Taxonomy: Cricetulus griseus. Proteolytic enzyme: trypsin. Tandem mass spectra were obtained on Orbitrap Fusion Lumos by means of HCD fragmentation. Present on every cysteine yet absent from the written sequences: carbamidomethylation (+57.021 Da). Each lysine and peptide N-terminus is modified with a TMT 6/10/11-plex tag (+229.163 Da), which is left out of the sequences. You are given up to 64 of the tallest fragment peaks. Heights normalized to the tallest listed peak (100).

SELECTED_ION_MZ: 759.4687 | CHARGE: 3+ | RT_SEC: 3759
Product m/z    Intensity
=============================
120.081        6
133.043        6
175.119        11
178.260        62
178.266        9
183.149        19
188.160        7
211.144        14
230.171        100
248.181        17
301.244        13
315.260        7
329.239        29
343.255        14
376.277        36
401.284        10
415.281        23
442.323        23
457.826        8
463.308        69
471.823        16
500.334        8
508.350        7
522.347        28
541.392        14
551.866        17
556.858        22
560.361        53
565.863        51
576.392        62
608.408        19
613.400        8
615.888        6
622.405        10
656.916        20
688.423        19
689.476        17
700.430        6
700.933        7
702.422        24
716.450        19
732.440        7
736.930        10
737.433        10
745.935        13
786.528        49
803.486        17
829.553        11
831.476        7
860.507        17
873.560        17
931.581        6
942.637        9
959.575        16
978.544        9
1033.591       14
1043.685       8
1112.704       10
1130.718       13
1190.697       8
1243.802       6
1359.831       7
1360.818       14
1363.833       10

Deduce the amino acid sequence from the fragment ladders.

Taking the precursor at m/z 759.4687 with its charge of 3+, we get a neutral mass of 2275.384 Da.

y series, C-terminal residue first, counted from water plus a proton (19.018):
y1 376.277: +357.259 = K(+229.16)
y2 463.308: +87.031 = S
y3 576.392: +113.084 = L/I
y4 689.476: +113.084 = L/I
y5 786.528: +97.052 = P
y6 873.560: +87.032 = S
y7 1033.591: +160.031 = C(+57.02)
Beyond the last y ion, up to the whole peptide (MH+): 1242.80 = an open gap

From a start of one proton (1.007), the b ions read from the N-terminal end:
b1 343.255: +342.248 = L/I with the terminal +229.16
b3 829.553: +486.298 = perhaps E + K(+229.16) (order unknown)
b4 942.637: +113.084 = L/I
b5 1043.685: +101.048 = T
b6 1130.718: +87.033 = S
b7 1243.802: +113.084 = L/I

These singly charged ions give only part of the sequence: L[486.298 Da]LTSLCSPLLSK. Read L as L or I.

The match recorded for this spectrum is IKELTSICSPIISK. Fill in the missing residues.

486.298 = K(+229.16)E (calculated 486.300)
Peptide mass: 2275.379 Da (calculated).

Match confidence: high
Fragment ions: y1 (376.277) | y2 (463.308) | y3 (576.392) | y4 (689.476) | y5 (786.528) | y6 (873.560) | y7 (1033.591) | b1 (343.255) | b3 (829.553) | b3^2 (415.281) | b4 (942.637) | b4^2 (471.823) | b5 (1043.685) | b5^2 (522.347) | b6 (1130.718) | b6^2 (565.863) | b7 (1243.802) | b7^2 (622.405) | b8^2 (702.422) | b9^2 (745.935) | b6-H2O (1112.704) | b6-H2O^2 (556.858) | b7-H2O^2 (613.400) | b9-H2O^2 (736.930) | a1 (315.260) | PI-CO internal (183.149) | PI internal (211.144) | immonium C(cam) (133.043) | tag ion (230.171) | b9-H2O^2+i (737.433)